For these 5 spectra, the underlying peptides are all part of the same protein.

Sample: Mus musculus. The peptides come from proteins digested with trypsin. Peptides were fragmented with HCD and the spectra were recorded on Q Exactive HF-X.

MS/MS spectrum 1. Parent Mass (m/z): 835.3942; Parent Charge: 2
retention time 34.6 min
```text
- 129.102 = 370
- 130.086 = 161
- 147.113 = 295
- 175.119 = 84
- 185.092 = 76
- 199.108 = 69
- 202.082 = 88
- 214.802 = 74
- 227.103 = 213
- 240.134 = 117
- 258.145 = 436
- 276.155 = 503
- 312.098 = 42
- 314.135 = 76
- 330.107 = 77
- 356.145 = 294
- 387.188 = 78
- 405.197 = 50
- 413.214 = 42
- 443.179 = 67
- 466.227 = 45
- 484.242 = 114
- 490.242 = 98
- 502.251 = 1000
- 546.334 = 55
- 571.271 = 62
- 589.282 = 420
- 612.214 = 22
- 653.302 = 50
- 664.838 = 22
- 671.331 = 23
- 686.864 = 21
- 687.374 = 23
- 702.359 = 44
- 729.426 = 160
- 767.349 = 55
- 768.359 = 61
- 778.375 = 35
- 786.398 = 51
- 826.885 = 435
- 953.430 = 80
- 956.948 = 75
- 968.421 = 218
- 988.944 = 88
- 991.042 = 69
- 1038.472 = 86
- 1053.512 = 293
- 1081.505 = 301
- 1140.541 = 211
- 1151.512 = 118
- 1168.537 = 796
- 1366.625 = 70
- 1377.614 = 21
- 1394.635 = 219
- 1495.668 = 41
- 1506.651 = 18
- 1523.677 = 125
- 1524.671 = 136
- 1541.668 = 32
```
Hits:
1. RFGEYNSNISPEEK, 0.99
Ions assigned: 129.102 [y1-H2O]; 130.086 [y1-NH3]; 147.113 [y1]; 185.092 [int SP]; 199.108 [int PE-CO]; 202.082 [int NS]; 227.103 [int PE]; 258.145 [y2-H2O]; 276.155 [y2]; 314.135 [int SPE]; 356.145 [int PEE]; 387.188 [y3-H2O]; 405.197 [y3]; 443.179 [int SPEE]; 484.242 [y4-H2O]; 490.242 [b4]; 502.251 [y4]; 571.271 [y5-H2O]; 589.282 [y5]; 653.302 [b5]; 767.349 [b6]; 826.885 [p-NH3 2+]; 968.421 [b8]; 1053.512 [a9]; 1081.505 [b9]; 1140.541 [a10]; 1151.512 [b10-NH3]; 1168.537 [b10]; 1377.614 [b12-NH3]; 1394.635 [b12]; 1495.668 [y13-H2O]; 1506.651 [b13-NH3]; 1523.677 [b13]; 1524.671 [b13 isotope]

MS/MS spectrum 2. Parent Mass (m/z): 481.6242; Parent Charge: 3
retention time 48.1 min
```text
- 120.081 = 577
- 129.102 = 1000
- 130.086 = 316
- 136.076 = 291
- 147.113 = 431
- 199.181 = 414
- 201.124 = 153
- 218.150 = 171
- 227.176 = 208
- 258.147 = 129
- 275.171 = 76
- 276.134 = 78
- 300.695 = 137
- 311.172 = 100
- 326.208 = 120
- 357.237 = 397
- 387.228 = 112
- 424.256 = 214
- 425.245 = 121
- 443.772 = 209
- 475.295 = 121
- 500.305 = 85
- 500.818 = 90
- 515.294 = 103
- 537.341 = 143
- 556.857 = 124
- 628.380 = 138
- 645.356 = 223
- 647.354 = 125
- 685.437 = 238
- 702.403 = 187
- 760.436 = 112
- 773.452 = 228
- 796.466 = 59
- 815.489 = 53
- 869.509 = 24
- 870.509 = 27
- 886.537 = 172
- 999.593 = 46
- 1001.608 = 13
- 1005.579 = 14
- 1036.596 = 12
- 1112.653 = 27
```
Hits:
1. TRKELIEELIAK, 0.99
Ions assigned: 129.102 [y1-H2O]; 130.086 [y1-NH3]; 147.113 [y1]; 201.124 [y2-NH3]; 218.150 [y2]; 258.147 [b4 2+]; 515.294 [b4]; 628.380 [b5]; 702.403 [y6]; 815.489 [y7]; 870.509 [b7]

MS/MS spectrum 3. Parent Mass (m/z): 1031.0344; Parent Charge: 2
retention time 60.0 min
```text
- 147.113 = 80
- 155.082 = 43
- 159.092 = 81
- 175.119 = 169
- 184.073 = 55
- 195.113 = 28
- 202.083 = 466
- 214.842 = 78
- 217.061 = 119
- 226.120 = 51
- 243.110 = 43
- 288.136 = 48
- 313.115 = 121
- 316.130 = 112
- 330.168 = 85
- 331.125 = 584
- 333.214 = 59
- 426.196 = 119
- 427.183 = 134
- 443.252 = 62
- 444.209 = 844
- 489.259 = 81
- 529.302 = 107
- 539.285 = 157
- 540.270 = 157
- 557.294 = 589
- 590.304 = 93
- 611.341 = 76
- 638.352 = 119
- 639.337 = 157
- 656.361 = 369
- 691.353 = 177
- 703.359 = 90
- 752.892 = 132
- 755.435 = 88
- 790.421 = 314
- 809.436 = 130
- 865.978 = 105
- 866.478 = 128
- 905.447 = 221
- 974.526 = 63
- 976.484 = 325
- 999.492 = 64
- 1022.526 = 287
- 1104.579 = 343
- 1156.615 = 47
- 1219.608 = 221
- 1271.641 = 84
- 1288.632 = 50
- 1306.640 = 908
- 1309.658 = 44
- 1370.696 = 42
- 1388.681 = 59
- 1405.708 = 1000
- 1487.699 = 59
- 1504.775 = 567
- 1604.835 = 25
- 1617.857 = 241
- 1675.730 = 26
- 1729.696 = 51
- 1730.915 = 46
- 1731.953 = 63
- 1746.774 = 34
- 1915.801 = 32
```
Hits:
1. NSELLVVSDKADVTTWQR, 0.99
Ions assigned: 159.092 [Imm-W]; 175.119 [y1]; 184.073 [b2-H2O]; 202.083 [b2]; 288.136 [int TW]; 313.115 [b3-H2O]; 330.168 [int SEL]; 331.125 [b3]; 426.196 [b4-H2O]; 427.183 [b4-NH3]; 443.252 [int SELL]; 444.209 [b4]; 489.259 [y3]; 529.302 [a5]; 539.285 [b5-H2O]; 540.270 [b5-NH3]; 557.294 [b5]; 590.304 [y4]; 638.352 [b6-H2O]; 639.337 [b6-NH3]; 656.361 [b6]; 691.353 [y5]; 703.359 [y12 2+]; 752.892 [y13 2+]; 755.435 [b7]; 790.421 [y6]; 809.436 [y14 2+]; 865.978 [y15 2+]; 866.478 [y15 2+ isotope]; 905.447 [y7]; 976.484 [y8]; 1022.526 [p-NH3 2+]; 1104.579 [y9]; 1156.615 [b11]; 1219.608 [y10]; 1271.641 [b12]; 1288.632 [y11-H2O]; 1306.640 [y11]; 1388.681 [y12-NH3]; 1405.708 [y12]; 1504.775 [y13]; 1617.857 [y14]

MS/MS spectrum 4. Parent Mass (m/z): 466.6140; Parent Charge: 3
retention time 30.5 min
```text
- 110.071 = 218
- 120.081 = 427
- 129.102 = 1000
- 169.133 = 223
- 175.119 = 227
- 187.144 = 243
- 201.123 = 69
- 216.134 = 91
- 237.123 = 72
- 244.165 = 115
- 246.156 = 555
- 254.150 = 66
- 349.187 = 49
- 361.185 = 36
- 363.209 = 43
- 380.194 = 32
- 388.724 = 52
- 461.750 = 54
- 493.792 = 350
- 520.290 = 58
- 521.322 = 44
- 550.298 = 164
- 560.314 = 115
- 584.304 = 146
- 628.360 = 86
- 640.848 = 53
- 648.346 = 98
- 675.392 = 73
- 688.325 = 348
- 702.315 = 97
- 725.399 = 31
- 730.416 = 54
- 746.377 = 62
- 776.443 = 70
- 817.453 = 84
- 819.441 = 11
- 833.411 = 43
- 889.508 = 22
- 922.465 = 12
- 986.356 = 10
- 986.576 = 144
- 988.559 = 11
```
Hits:
1. SKPVPLKQFTPR, 0.99
Ions assigned: 120.081 [Imm-F]; 175.119 [y1]; 216.134 [b2]; 246.156 [b5-H2O 2+]; 388.724 [y6 2+]; 493.792 [y8 2+]; 520.290 [y4]; 648.346 [y5]; 776.443 [y6]; 986.576 [y8]

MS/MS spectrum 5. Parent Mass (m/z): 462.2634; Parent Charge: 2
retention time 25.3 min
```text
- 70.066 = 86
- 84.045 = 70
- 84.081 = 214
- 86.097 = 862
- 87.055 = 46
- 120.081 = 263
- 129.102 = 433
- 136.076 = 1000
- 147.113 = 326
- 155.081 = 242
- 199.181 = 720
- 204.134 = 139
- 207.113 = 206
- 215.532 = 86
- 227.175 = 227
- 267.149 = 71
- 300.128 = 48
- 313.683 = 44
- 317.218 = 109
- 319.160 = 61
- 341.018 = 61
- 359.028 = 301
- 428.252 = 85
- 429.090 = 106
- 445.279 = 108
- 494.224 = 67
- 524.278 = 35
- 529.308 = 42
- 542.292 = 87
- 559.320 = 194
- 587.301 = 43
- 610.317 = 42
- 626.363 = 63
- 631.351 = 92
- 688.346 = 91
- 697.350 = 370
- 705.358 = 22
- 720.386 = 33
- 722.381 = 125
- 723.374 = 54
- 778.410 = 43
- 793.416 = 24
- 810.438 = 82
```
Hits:
1. LLSYKDGK, 0.99
Ions assigned: 84.081 [Imm-K-NH3]; 86.097 [Imm-L/I]; 129.102 [y1-H2O]; 136.076 [Imm-Y]; 147.113 [y1]; 199.181 [a2]; 204.134 [y2]; 227.175 [b2]; 319.160 [y3]; 494.224 [int SYKD]; 610.317 [y5]; 697.350 [y6]; 720.386 [b6]; 793.416 [y7-NH3]; 810.438 [y7]
Apparently also in the isolation window: EAYNQGLK (2+, m/z 461.74): 317.218 [y3]; 445.279 [y4]; 559.320 [y5]; 722.381 [y6]

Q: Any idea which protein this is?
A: Nucleolar protein 14 (Nop14, Q8R3N1).

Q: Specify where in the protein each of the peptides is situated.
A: RFGEYNSNISPEEK (87-100), TRKELIEELIAK (186-197), LLSYKDGK (328-335), NSELLVVSDKADVTTWQR (647-664), SKPVPLKQFTPR (761-772).

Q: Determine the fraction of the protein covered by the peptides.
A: 7% of the sequence (64 out of 860 residues).